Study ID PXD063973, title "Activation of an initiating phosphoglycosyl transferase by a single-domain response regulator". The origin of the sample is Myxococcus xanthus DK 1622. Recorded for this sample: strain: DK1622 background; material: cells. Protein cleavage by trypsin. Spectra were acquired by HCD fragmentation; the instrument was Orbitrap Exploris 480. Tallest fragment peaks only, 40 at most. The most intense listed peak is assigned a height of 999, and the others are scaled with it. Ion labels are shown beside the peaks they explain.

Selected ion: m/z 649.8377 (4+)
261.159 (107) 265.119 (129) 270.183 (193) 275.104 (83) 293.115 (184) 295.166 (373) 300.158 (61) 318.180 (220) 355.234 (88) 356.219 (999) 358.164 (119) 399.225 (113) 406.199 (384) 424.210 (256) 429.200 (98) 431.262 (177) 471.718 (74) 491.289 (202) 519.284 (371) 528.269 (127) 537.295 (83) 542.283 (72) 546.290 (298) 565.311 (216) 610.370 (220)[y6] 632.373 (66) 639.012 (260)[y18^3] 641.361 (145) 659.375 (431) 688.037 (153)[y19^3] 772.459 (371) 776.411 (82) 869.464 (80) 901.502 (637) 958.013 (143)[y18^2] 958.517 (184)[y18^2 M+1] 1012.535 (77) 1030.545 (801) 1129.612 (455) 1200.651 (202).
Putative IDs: {"AAGAYTFPDAHLSAIYLSHPAGLPR": "60%"}
Looks chimeric with: VAVEEILDIGNK, 2+, precursor 650.36. Ions: 270.183 (b3) | 318.180 (y3) | 399.225 (b4) | 431.262 (y4) | 528.269 (b5) | 546.290 (y5) | 659.375 (y6) | 772.459 (y7) | 869.464 (b8) | 901.502 (y8) | 1030.545 (y9) | 1129.612 (y10) | 1200.651 (y11)